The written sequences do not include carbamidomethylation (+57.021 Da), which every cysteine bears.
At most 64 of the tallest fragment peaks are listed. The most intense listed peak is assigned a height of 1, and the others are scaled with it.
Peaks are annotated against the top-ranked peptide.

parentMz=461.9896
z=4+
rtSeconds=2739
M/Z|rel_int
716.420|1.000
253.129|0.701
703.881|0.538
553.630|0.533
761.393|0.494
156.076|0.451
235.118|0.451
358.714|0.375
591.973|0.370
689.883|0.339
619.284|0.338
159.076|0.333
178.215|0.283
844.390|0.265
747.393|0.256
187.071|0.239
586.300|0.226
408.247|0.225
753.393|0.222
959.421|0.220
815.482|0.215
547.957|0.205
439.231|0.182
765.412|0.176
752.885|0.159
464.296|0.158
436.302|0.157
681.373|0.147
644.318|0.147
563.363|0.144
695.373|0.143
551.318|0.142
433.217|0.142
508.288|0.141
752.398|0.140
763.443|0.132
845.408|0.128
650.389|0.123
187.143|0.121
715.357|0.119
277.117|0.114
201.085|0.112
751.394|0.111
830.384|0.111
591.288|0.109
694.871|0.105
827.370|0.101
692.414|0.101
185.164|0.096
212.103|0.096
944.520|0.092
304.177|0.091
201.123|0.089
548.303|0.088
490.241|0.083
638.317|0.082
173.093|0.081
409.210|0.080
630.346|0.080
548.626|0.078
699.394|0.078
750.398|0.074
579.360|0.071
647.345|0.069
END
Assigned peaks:
156.076: y1+
253.129: y2+
716.420: y6+
358.714: y6++
815.482: y7+
408.247: y7++
944.520: y8+
508.288: y9++
553.630: y14+++
591.973: y15+++
187.071: b2+
490.241: b4+
619.284: b5+
830.384: b7+
235.118: y2-H2O+
699.394: y6-NH3+
747.393: y13-H2O++
159.076: a2+
591.288: a5+
173.093: int AE-CO
201.085: int AE
212.103: int PN
304.177: int FR
433.217: int FRE
464.296: int PRPI
Peptide candidates:
1. ADFREPNAEVPRPIPH - firm, 99%
Modifications: none
Elemental formula: C82H125N25O24
Error: -2.0 ppm
Explained intensity: 52%
Cleavages seen: 10 of 15
Precursor neutral mass: 1843.929 Da
Stretches of unproven order: F3-R4, P6-N7, P11-I14

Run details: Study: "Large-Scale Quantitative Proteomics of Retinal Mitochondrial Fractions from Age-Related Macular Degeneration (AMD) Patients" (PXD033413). Sample from Homo sapiens. Recorded for this sample: material: retinal pigment epithelium, organelle-enriched fraction; clinical group: early AMD (Minnesota Grading System stage 2). Peptides were produced with trypsin as the protease. What were the spectra measured on? Orbitrap Fusion Lumos.